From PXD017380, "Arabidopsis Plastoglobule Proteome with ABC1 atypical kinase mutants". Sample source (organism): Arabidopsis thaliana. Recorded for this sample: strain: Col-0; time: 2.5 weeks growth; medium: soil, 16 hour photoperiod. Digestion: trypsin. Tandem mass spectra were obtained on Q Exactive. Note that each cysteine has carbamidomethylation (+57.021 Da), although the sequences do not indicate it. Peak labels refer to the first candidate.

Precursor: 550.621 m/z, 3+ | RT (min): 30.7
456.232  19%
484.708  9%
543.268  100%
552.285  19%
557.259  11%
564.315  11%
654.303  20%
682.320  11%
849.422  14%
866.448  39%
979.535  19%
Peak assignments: 456.232 y4, 543.268 y5 +S, 552.285 b4, 866.448 b7 +ISN, 979.535 b8 +L, 654.303 y6-NH3, 849.422 b7-NH3
Peptide matches:
#1 KFEFISNLQSSGHR | 90%
Intensity explained: 85%